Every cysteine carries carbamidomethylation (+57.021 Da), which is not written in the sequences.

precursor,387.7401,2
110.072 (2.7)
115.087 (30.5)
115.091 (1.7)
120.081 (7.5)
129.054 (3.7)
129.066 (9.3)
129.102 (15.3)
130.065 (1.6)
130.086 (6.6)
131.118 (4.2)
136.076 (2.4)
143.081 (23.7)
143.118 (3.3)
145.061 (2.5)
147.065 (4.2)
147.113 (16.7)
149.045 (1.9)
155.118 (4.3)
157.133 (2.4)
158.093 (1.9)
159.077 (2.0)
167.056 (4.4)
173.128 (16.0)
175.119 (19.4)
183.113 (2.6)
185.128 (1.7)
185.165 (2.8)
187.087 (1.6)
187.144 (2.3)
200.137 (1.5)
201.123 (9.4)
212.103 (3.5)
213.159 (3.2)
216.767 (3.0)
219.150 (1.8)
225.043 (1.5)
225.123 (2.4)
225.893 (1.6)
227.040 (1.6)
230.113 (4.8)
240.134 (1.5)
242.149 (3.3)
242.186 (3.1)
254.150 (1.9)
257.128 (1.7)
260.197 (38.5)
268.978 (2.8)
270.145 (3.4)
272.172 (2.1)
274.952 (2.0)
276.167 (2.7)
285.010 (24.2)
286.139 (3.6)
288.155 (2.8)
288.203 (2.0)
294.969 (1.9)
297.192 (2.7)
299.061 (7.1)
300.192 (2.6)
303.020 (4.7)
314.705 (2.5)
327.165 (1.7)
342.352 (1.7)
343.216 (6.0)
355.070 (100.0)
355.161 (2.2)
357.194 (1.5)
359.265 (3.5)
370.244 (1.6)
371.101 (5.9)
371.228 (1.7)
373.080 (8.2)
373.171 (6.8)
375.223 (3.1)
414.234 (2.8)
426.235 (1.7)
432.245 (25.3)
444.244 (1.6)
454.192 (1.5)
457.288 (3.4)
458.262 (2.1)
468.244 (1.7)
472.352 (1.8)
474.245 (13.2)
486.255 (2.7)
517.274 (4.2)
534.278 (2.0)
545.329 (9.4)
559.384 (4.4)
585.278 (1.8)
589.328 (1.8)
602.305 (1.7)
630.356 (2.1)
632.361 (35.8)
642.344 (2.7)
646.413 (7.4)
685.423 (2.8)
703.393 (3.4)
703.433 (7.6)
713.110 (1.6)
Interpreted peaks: 260.197 y2, 147.113 y1, 129.102 y1-H2O, 129.066 b2, 703.433 y7, 646.413 y6, 130.086 y1-NH3, 343.216 y7-H2O++, 559.384 y5, 359.265 y3, 242.186 y2-H2O, 685.423 y7-H2O, 314.705 y6-H2O++, 472.352 y4
Best candidate: AGSSLVLK
Probability: 99%
Formula: C34H63N9O11 | Monoisotopic mass: 773.4647 Da | Precursor error: +1.2 ppm | Explained intensity: 20% | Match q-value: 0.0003 | Protein's organism: Phaffia rhodozyma | Precursor neutral mass: 773.466 Da

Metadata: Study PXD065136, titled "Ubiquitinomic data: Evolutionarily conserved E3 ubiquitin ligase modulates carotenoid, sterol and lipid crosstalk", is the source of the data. The sample was taken from Phaffia rhodozyma. Digestion: trypsin. MS instrument: Q Exactive HF-X | fragmentation: HCD.